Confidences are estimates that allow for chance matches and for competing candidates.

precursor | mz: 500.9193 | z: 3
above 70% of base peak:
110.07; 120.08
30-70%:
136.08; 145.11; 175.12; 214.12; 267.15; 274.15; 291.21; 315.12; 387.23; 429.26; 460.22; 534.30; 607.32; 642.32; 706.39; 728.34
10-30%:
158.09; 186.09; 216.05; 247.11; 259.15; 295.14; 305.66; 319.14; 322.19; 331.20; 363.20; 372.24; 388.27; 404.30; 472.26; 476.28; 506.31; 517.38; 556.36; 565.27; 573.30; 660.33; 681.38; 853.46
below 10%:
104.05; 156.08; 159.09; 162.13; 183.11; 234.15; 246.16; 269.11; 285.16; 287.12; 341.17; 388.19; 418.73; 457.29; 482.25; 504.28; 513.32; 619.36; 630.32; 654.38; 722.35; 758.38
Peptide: [iTRAQ4plex]-EADLSLYNEFR
Reliability: 0.99
Not ruled out: nothing close
Elemental formula: C64[13C]3H101N16[15N]O22
Calculated monoisotopic mass: 1499.7378 Da
Share of listed intensity explained: 34%
Bond coverage: 8 of 10
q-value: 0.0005
Taxon: Mus musculus
Residues the ladder does not order: A2-D3, N8-E9
Matched peaks: 175.12 [y1], 322.19 [y2], 565.27 [y4], 728.34 [y5], 274.15 [b1], 460.22 [b3], 573.30 [b4], 660.33 [b5], 158.09 [y1-NH3], 642.32 [b5-H2O], 246.16 [a1], 120.08 [imm F], 136.08 [imm Y], 145.11 [whole tag]

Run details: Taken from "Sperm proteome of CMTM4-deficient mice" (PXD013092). The biological source of the sample is Mus musculus. Experimental condition: material: sperm; itraq mix: Cmtm4 knockout and wild type. Protein digestion was performed with trypsin. The data come from Q Exactive.